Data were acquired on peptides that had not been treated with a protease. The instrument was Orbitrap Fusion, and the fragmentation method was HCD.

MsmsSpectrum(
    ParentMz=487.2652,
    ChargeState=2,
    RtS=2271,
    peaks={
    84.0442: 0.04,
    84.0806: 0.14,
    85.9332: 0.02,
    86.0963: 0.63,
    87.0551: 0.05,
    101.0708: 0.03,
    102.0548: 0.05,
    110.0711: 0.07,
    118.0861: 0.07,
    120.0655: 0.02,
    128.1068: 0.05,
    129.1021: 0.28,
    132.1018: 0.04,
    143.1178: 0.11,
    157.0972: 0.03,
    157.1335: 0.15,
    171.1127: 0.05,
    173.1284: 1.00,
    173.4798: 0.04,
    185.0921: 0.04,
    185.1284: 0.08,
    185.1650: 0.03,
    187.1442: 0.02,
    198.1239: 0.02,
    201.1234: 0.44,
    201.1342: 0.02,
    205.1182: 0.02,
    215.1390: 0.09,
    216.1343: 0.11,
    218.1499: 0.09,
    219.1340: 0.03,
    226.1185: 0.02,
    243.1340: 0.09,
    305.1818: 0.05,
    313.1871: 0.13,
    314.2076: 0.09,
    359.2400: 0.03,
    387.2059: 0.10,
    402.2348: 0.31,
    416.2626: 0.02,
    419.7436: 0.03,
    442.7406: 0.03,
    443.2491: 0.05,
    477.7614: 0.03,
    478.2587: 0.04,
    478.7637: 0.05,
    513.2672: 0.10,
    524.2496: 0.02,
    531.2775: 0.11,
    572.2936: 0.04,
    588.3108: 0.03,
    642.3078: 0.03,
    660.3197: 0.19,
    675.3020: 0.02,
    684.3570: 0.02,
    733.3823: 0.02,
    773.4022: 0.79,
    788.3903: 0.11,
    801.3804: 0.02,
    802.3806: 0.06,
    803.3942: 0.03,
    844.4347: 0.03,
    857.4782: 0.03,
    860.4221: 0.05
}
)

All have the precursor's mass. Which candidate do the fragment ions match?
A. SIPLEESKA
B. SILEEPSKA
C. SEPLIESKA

B, sequence SILEEPSKA. The counts of b and y ions that match are 6 for A, 12 for B and 3 for C.

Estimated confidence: near certain
Ion assignments: 84.0442 -> imm(E-H2O); 84.0806 -> imm(K-NH3); 86.0963 -> imm(L/I); 102.0548 -> imm(E); 157.0972 -> internal PS-CO; 173.1284 -> a2+; 185.0921 -> internal PS; 198.1239 -> internal SK-H2O; 201.1234 -> b2+; 215.1390 -> internal LE-CO; 216.1343 -> internal SK; 218.1499 -> y2+; 243.1340 -> internal LE; 305.1818 -> y3+; 313.1871 -> internal PSK; 314.2076 -> b3+; 387.2059 -> y7++; 402.2348 -> y4+; 442.7406 -> b8++; 443.2491 -> b4+; 478.2587 -> prec-H2O++; 478.7637 -> prec-H2O++ M+1; 513.2672 -> y5-H2O+; 531.2775 -> y5+; 572.2936 -> b5+; 642.3078 -> y6-H2O+; 660.3197 -> y6+; 773.4022 -> y7+